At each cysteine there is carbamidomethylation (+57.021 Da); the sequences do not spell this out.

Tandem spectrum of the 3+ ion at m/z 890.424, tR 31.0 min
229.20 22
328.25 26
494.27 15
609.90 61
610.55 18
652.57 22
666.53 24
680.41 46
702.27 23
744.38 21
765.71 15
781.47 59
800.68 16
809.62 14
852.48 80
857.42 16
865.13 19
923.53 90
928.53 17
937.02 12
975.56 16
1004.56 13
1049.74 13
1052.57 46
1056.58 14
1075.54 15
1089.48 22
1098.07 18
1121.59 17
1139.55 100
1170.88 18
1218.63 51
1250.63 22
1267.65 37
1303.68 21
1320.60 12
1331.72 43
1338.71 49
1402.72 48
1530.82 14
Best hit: DLVFPHHENEIAQSEAATGETFAR
Certainty: 99%
Mods: none
Chemical formula: C116H173N33O40
Share of listed intensity explained: 85%
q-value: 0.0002
Labelled peaks: b2 (229.20); b3 (328.25); y4 (494.27); b10^2 (609.90); b11^2 (666.53); y6 (680.41); b12^2 (702.27); b13^2 (765.71); y7 (781.47); b14-H2O^2 (800.68); b14^2 (809.62); y8 (852.48); b15-H2O^2 (865.13); y9 (923.53); b8 (975.56); y19^2 (1049.74); y10 (1052.57); b9 (1089.48); y20^2 (1098.07); y11-H2O (1121.59); y11 (1139.55); b10 (1218.63); y12-NH3 (1250.63); y12 (1267.65); a11 (1303.68); b11 (1331.72); y13 (1338.71); b12 (1402.72); b13 (1530.82)

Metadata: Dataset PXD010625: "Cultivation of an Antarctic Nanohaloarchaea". Experimental condition: run type: fraction series; organism: Candidatus Nanohaloarchaeum antarcticus with Halorubrum lacusprofundi (enrichment co-culture); material: cells (whole cell protein extract); extract: SDS-PAGE gel slice, in-gel trypsin digest; fraction: gel slice 52-95 kDa. Enzymatic digestion was performed using trypsin. The instrument in this experiment was Orbitrap Fusion Lumos. Expect fragment mass errors of up to 0.5 m/z.